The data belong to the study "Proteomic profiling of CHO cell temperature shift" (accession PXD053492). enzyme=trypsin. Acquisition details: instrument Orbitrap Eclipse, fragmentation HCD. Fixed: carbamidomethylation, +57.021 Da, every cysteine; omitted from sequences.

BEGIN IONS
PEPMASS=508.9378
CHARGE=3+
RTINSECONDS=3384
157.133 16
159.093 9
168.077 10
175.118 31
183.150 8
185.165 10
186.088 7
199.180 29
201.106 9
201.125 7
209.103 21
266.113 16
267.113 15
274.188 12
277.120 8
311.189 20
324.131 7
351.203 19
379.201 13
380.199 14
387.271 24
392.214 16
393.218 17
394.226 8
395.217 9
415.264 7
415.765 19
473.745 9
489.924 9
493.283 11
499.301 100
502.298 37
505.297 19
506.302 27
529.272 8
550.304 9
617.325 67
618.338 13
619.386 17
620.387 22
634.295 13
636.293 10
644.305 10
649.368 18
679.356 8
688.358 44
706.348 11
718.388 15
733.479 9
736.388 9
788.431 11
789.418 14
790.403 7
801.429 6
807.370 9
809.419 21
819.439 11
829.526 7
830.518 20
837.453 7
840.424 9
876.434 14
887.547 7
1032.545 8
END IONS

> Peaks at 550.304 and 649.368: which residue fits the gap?
Taking the difference yields 99.064, in agreement with valine (V), residue mass 99.068.

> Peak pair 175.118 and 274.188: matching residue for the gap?
Observed difference: 99.070. Matching residue: valine (V). Residue mass: 99.068.

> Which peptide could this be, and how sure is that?
LIEHGVSTADDLVR - firm

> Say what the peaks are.
y1 = 175.118; a2 = 199.180; y2 = 274.188; internal-EHG = 324.131; y3 = 387.271; b4 = 493.283; y4 = 502.298; b5 = 550.304; y5 = 617.325; b6 = 649.368; y6 = 688.358; y13(2+) = 706.348; b7-H2O = 718.388; b7 = 736.388; y7 = 789.418; b8-H2O = 819.439; b8 = 837.453; y8 = 876.434; y10 = 1032.545